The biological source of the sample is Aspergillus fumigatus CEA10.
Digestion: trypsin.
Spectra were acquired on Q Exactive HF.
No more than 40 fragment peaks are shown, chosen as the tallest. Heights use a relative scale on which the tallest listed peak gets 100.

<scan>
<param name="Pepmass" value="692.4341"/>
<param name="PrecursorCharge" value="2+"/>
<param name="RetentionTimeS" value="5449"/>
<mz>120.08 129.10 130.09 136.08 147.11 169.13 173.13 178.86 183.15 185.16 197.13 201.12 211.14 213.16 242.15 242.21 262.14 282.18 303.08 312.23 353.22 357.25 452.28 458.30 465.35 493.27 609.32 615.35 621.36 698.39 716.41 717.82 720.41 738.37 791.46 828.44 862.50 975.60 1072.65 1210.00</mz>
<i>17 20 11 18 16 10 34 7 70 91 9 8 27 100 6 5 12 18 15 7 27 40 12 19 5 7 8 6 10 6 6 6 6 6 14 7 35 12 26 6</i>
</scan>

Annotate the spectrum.
129.10 y1-H2O
130.09 y1-NH3
136.08 immonium Y
147.11 y1
169.13 int(VP-CO)
183.15 int(PI-CO)
185.16 a2
197.13 int(VP)
211.14 int(PI)
213.16 b2
282.18 int(PIA)
312.23 b3
353.22 int(PIAA)
357.25 y3
458.30 y4
615.35 int(PIAAVY)
621.36 y5
791.46 y7
862.50 y8
975.60 y9
1072.65 y10

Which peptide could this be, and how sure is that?
LVVPIAAVYTPLK
Estimated confidence: secure

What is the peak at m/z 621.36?
The signal at m/z 621.36 corresponds to y5, namely the last 5 residues (YTPLK), charge 1+.

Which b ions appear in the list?
b2 and b3.